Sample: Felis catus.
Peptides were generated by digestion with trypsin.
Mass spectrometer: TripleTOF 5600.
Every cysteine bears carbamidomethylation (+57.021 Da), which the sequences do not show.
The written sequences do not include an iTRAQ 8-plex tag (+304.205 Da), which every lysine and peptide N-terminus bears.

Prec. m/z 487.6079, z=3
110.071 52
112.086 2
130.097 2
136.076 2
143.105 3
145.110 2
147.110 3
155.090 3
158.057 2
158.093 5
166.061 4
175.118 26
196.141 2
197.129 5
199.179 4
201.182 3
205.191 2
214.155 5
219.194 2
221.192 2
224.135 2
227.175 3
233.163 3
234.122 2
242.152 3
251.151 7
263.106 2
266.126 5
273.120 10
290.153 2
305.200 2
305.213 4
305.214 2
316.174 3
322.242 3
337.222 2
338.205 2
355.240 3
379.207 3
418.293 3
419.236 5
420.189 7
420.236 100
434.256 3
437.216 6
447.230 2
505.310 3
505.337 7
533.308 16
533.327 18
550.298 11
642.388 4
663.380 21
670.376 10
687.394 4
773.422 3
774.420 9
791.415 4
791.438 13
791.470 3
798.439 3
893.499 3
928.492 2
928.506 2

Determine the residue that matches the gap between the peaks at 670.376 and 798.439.
The two peaks differ by 128.063; this matches glutamine (Q), residue mass 128.059.

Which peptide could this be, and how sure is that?
DIHQLIFDR 99%

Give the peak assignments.
420.236 = b(1); 110.071 = immonium H; 175.118 = y(1); 663.380 = y(5); 533.327 = b(2); 791.438 = y(6); 550.298 = y(4); 273.120 = y(2)-NH3; 670.376 = b(3); 774.420 = y(6)-NH3; 420.189 = y(3)-NH3; 251.151 = internal-IH; 505.337 = a(2); 437.216 = y(3); 158.093 = y(1)-NH3; 266.126 = internal-HQ; 642.388 = a(3); 199.179 = internal-LI-CO; 305.213 = tag ion; 798.439 = b(4); 227.175 = internal-LI; 379.207 = internal-IHQ; 893.499 = b(5)-H2O; 773.422 = y(6)-H2O; 928.506 = y(7); 112.086 = immonium R-NH3

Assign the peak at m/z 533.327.
At m/z 533.327: b(2), corresponding to the first 2 residues (DI), charge 1+.

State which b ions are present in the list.
b1, b2, b3 and b4.

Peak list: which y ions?
y1, y3, y4, y5, y6 and y7.

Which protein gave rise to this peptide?
Amine oxidase (AOC3, A0ABI7X855), residues 178 to 186.